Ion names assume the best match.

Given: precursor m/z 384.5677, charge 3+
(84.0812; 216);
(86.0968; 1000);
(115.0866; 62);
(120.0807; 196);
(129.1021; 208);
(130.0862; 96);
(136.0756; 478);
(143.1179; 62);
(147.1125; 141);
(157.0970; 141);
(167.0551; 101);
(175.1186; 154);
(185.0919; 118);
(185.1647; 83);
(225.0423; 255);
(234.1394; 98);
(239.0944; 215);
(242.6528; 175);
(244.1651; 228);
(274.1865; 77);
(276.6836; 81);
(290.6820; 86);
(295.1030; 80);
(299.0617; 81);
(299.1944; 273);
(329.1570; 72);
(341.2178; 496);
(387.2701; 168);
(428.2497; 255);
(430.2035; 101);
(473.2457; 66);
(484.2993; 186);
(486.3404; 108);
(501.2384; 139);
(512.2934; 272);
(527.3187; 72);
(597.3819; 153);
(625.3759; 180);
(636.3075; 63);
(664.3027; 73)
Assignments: 147.1125 (y1); 244.1651 (y2); 341.2178 (y3); 428.2497 (y4); 527.3187 (y5); 512.2934 (b5); 625.3759 (b6); 129.1021 (y1-H2O); 130.0862 (y1-NH3); 484.2993 (a5); 597.3819 (a6); 84.0812 (imm K-NH3); 86.0968 (imm L/I)
Top hit: GQRGLIVSPPK
ID confidence: secure
Close rivals: n/a
Precursor error: -0.8 ppm; Intensity explained: 49%; Cleavages seen: 6 of 10; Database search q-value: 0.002; Order not fixed by the main ion series: G1-L5

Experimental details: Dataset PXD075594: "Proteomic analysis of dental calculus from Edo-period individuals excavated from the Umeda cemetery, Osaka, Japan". The sample: organism: Homo sapiens; material: dental calculus (archaeological). The proteins were cleaved with trypsin. Tandem mass spectra were obtained on Q Exactive Plus by means of HCD fragmentation.